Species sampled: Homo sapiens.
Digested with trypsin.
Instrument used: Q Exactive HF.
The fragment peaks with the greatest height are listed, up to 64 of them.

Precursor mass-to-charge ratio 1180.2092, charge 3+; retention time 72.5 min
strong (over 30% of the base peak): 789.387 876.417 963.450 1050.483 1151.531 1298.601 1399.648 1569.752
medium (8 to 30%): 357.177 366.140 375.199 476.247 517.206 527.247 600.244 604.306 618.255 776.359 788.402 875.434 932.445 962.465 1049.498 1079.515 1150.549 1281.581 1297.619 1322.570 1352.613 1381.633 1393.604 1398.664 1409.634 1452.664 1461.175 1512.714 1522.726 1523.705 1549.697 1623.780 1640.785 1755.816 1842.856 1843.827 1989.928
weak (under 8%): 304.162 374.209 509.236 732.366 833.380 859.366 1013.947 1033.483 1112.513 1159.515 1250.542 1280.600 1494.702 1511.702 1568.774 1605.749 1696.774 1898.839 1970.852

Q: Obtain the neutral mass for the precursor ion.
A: Multiplying (m/z − 1.00728) by 3 gives a neutral mass of 3537.606 Da.

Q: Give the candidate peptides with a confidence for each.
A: {"ADIGC(cam)TPGSGKDYAGVFSDAGLTFTSSSGQQTAQ(deam)R": 0.98}

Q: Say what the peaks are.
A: y2 at 304.162; b4 at 357.177; y3 at 375.199; y4 at 476.247; b5 at 517.206; b6-H2O at 600.244; y5 at 604.306; b6 at 618.255; y6 at 732.366; y7 at 789.387; b9 at 859.366; y8 at 876.417; y9 at 963.450; b21++ at 1013.947; y10 at 1050.483; y11 at 1151.531; b12 at 1159.515; y12-H2O at 1280.600; y12-NH3 at 1281.581; y12 at 1298.601; b13 at 1322.570; y13-H2O at 1381.633; b14 at 1393.604; y13 at 1399.648; y29-NH3++ at 1452.664; y29++ at 1461.175; y30++ at 1511.702; b16 at 1549.697; y15 at 1569.752; y16 at 1640.785; b17 at 1696.774; y17 at 1755.816; y18 at 1842.856; b19 at 1898.839; y19 at 1989.928

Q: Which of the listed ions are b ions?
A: b4, b5, b6, b9, b12, b13, b14, b16, b17, b19 and b21.

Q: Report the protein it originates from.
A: Complement C3 (C3, P01024), residues 623 to 657.